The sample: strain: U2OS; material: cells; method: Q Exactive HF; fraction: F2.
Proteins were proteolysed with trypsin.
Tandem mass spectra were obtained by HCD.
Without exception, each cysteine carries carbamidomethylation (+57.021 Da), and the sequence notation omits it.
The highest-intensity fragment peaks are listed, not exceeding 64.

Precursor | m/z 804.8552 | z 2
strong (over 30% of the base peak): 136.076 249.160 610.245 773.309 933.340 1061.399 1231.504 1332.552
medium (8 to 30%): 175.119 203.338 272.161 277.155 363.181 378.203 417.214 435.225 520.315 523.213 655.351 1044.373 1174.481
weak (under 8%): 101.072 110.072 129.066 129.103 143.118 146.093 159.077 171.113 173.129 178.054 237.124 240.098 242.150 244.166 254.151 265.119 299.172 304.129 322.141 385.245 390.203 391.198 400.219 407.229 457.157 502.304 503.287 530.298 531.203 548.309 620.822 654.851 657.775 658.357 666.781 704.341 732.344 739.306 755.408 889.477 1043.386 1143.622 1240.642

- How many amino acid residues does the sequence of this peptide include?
  Residues: 13.

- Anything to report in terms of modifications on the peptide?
  No, there is none to report.

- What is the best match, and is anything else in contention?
  LYTGIQCYSCGMR
Certainty: 0.99
Lower-ranked matches: none close

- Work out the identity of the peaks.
  y1 at 175.119, y3 at 363.181, y4 at 523.213, y5 at 610.245, y6 at 773.309, y7 at 933.340, y8 at 1061.399, y8++ at 531.203, y9 at 1174.481, y10 at 1231.504, y11 at 1332.552, y11++ at 666.781, b2 at 277.155, b3 at 378.203, b4 at 435.225, b5 at 548.309, y8-H2O at 1043.386, y8-NH3 at 1044.373, y11-H2O++ at 657.775, y12-H2O++ at 739.306, b4-H2O at 417.214, b5-H2O at 530.298, b6-H2O at 658.357, a2 at 249.160, a4 at 407.229, a5 at 520.315, internal GI-CO at 143.118, internal TG at 159.077, internal GI at 171.113, internal YT-CO at 237.124, internal IQ at 242.150, internal TGI-H2O at 254.151, internal YT at 265.119, internal TGI at 272.161, internal GIQ at 299.172, internal YTG-H2O at 304.129, internal YTG at 322.141, internal TGIQ at 400.219, imm. Q at 101.072, imm. Y at 136.076